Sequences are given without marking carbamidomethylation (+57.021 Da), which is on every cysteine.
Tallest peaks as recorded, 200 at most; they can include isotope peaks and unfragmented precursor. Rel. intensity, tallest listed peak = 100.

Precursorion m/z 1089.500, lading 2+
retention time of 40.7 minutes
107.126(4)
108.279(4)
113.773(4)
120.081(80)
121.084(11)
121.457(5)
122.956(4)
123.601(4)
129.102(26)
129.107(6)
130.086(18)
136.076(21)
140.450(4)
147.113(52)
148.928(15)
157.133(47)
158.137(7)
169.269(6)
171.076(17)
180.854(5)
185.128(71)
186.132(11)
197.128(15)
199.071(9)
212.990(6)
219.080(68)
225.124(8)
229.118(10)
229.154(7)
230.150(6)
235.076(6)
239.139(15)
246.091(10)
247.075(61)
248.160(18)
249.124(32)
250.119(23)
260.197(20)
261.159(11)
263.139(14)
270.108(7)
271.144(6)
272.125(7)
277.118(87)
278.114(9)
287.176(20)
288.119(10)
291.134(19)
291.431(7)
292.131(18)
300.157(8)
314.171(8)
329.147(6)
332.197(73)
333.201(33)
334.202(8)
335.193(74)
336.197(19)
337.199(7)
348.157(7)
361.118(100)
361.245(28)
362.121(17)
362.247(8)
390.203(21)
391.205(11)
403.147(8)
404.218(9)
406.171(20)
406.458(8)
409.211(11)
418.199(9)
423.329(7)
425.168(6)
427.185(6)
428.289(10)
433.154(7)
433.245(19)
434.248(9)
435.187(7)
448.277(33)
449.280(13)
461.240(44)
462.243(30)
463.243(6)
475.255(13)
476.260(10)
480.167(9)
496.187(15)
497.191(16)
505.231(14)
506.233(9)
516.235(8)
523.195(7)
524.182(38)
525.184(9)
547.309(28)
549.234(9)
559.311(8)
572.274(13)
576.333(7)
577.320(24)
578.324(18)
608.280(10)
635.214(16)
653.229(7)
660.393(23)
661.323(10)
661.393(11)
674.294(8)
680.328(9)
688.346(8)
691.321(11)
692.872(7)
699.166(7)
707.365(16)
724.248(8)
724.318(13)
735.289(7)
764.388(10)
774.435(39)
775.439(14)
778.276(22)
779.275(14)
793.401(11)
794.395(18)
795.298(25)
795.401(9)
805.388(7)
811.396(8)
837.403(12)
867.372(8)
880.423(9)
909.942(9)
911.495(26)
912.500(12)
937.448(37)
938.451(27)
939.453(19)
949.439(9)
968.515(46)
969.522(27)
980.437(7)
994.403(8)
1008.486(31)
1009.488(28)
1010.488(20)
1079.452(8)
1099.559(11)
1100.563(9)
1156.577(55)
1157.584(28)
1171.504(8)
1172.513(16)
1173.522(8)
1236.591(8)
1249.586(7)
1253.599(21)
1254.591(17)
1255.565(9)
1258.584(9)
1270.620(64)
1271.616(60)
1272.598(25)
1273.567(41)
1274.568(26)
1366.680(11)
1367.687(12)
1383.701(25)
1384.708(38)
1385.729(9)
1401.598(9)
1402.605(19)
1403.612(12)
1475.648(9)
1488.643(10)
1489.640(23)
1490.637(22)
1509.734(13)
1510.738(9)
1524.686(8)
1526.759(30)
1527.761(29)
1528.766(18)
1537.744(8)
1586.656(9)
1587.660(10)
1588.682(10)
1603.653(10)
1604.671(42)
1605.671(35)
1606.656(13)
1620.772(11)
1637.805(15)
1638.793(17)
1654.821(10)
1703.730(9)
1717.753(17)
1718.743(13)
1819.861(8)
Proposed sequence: DMNYQE(me)INGMGHNLGETLK, high, 90%
Formula: C91H144N26O32S2 | Monoisotopic mass: 2176.9881 Da | Intensity explained: 37% | Backbone bonds with an ion: 16 of 18 | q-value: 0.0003
Peaks accounted for:
- y1, 147.113
- y2, 260.197
- y3, 361.245
- y5, 547.309
- y6, 660.393
- y7, 774.435
- y8, 911.495
- y9, 968.515
- y10, 1099.559
- y11, 1156.577
- y12, 1270.620
- y13, 1383.701
- y14, 1526.759
- y15, 1654.821
- b2, 247.075
- b3, 361.118
- b4, 524.182
- b6, 795.298
- b9, 1079.452
- y1-H2O, 129.102
- y1-NH3, 130.086
- y12-NH3, 1253.599
- y13-NH3, 1366.680
- y14-NH3, 1509.734
- y15-NH3, 1637.805
- b5-NH3, 635.214
- b6-NH3, 778.276
- a2, 219.080
- a4, 496.187
- internal GMG, 246.091
- internal GET-H2O, 270.108
- internal GET, 288.119
- internal LGE, 300.157
- internal NYQ, 406.171
- internal YQE(me), 435.187
- internal NYQE(me), 549.234
- immonium Y, 136.076
- b3 iso1, 362.121
- y3 iso1, 362.247
- b4 iso1, 525.184
- y6 iso1, 661.393
- y7 iso1, 775.439
- b6-NH3 iso1, 779.275
- y8 iso1, 912.500
- y9 iso1, 969.522
- y10 iso1, 1100.563
- y11 iso1, 1157.584
- y12 iso1, 1271.616
- y13-NH3 iso1, 1367.687
- y13 iso1, 1384.708
- y14-NH3 iso1, 1510.738
- y14 iso1, 1527.761
- y14 iso2, 1528.766

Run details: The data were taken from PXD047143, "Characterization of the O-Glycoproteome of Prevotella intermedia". The specimen is from Prevotella intermedia ATCC 25611 = DSM 20706. Recorded for this sample: strain: ATCC 25611. The proteins underwent trypsin digestion. The mass spectrometer used for acquisition was Orbitrap Fusion Lumos.